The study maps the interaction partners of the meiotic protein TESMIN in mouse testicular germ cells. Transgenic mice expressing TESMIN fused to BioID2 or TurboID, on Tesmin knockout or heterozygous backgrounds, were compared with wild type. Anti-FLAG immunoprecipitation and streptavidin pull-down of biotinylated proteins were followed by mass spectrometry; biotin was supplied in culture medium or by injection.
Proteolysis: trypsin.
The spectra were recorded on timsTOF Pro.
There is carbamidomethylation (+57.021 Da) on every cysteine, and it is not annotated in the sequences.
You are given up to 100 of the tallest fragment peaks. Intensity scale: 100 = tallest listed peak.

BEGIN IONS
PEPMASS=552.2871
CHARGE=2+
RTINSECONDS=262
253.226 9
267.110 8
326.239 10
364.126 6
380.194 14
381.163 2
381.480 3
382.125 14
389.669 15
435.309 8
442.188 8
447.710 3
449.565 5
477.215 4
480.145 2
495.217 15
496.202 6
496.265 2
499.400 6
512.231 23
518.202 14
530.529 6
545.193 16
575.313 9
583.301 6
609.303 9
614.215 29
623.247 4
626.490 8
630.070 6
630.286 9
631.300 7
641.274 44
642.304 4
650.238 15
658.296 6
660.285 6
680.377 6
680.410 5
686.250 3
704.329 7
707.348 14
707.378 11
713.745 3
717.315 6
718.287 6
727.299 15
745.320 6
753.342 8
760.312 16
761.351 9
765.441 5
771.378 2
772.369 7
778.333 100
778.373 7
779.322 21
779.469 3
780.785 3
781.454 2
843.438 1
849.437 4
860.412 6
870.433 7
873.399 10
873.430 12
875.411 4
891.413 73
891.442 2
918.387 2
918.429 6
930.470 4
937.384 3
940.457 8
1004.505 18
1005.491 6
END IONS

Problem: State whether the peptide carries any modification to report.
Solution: Modifications to report: none.

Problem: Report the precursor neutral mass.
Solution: 1102.560 Da. Working: subtract the proton mass 1.00728 from the m/z, then multiply by 2.

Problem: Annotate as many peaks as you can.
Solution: [(512.23, "y4"), (641.27, "y5 +E"), (778.33, "y6 +H"), (389.67, "y6^2+"), (891.41, "y7 +L"), (1004.51, "y8 +I"), (326.24, "b3 +VIL"), (707.38, "b6 +HED"), (870.43, "b7 +Y"), (760.31, "y6-H2O"), (381.16, "y6-NH3^2+"), (873.40, "y7-H2O"), (380.19, "LHE internal"), (495.22, "LHED internal"), (545.19, "HEDY internal")]

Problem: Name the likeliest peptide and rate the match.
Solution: VILHEDYSK - secure, 99%

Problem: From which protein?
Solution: Inactive serine protease 39 (Prss39, O70169), residues 143 to 151.

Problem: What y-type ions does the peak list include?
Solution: y4, y5, y6, y7 and y8.